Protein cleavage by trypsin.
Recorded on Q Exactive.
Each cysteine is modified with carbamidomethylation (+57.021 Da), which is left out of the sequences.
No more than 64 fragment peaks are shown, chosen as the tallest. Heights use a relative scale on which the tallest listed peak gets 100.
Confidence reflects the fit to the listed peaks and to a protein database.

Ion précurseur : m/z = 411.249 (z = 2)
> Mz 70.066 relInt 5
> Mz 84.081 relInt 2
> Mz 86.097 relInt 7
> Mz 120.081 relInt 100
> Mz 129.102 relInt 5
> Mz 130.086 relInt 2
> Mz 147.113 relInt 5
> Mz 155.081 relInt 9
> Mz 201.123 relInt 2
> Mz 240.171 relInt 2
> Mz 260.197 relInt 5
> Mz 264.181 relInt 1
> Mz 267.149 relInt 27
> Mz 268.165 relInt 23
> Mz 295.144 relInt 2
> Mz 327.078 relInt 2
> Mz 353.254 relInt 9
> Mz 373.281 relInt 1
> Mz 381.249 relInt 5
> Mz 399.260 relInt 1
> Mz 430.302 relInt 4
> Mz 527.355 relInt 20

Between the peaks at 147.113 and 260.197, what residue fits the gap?
The distance between the peaks is 113.084, which fits the residue mass of leucine or isoleucine (L/I), 113.084.

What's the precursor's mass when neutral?
Neutral mass: 820.483 Da; formula: (m/z − 1.00728) × 2.

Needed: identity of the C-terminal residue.
Lysine, symbol K.

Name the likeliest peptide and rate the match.
1) FFPGLIK (firm)

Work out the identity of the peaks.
[(70.07, "immonium P"), (84.08, "immonium K-NH3"), (86.10, "immonium L/I"), (120.08, "immonium F"), (129.10, "y1-H2O"), (130.09, "y1-NH3"), (147.11, "y1"), (155.08, "internal PG"), (260.20, "y2"), (264.18, "y5^2"), (267.15, "a2"), (268.17, "internal PGL"), (295.14, "b2"), (373.28, "y3"), (381.25, "internal PGLI"), (430.30, "y4"), (527.36, "y5")]